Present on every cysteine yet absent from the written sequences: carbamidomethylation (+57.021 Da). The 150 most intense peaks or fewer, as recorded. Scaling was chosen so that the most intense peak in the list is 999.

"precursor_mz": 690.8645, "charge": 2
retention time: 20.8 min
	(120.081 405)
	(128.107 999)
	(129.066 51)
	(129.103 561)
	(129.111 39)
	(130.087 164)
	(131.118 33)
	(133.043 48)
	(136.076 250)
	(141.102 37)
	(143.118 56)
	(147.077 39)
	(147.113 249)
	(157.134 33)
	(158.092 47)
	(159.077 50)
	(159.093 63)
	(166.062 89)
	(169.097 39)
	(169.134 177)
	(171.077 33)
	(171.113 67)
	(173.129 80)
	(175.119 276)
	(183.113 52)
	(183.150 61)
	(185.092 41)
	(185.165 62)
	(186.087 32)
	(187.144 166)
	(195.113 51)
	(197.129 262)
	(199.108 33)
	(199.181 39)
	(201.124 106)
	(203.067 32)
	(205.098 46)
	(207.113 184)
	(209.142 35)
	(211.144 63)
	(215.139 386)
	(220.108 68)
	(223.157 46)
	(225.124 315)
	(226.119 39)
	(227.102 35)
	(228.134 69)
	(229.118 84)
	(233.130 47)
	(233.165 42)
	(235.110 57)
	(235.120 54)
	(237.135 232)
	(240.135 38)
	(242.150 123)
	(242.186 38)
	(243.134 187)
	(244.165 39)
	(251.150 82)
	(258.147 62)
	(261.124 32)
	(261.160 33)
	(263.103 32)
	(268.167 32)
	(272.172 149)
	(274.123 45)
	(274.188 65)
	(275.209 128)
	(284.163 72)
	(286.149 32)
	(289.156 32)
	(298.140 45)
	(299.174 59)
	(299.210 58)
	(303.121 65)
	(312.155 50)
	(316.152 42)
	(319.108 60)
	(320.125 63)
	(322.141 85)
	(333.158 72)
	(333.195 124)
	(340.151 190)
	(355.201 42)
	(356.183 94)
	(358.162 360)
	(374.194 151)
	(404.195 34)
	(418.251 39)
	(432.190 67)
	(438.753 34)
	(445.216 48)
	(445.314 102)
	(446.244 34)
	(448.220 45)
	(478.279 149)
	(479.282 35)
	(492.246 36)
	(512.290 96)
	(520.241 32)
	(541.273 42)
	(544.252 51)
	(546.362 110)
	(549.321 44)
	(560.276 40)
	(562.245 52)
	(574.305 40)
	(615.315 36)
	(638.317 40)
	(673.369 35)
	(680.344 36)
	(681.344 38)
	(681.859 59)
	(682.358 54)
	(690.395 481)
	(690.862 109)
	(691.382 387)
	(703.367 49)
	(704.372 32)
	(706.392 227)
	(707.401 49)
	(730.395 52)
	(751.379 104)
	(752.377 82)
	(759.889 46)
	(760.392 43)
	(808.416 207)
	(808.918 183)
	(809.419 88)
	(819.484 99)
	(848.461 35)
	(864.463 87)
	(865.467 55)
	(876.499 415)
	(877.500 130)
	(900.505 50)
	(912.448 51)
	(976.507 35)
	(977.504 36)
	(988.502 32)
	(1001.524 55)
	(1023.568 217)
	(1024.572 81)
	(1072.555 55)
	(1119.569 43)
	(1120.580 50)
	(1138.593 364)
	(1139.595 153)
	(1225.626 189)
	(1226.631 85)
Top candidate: [Acetyl]-LSDFGLCTGLKK
Probability correct: 0.85
Next best: none
Modifications: acetylation on the N-terminus; Monoisotopic mass: 1379.7119 Da; Mass error: +1.9 ppm; Share of listed intensity explained: 48%; Bond coverage: 10 of 11; Residues whose order the peaks leave open: G9-L10
Interpreted peaks: Imm-F = 120.081, a1 = 128.107, y1-H2O = 129.103, a1 13C = 129.111, y1-NH3 = 130.087, Imm-C(cam) = 133.043, internal-GL-CO = 143.118, y1 = 147.113, internal-TG = 159.077, internal-GL = 171.113, internal-SD = 203.067, internal-FG = 205.098, a2 = 215.139, b2-H2O = 225.124, internal-DF-CO = 235.110, internal-LK = 242.186, b2 = 243.134, internal-DF = 263.103, internal-LC = 274.123, y2 = 275.209, internal-GLK = 299.210, internal-CTG = 319.108, internal-DFG = 320.125, b3-H2O = 340.151, b3 = 358.162, internal-GLCT = 432.190, y8++ = 438.753, y4 = 445.314, y9++ = 512.290, y5 = 546.362, parent-H2O++ = 681.859, parent-H2O++ 13C = 682.358, parent++ = 690.862, y6 = 706.392, y6 13C = 707.401, y7 = 819.484, y8 = 876.499, y8 13C = 877.500, y9 = 1023.568, y9 13C = 1024.572, y10-H2O = 1120.580, y10 = 1138.593, y10 13C = 1139.595, y11 = 1225.626, y11 13C = 1226.631

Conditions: Organism(s): Homo sapiens. Experimental condition: strain: Panc-1; material: pancreatic ductal adenocarcinoma cells; treatment: pull-down with bait Flag-PAI-1; extract: anti-Flag immunoprecipitate. Proteins were cut into peptides with trypsin. Mass spectrometer: Q Exactive Plus. Fragmentation method: HCD.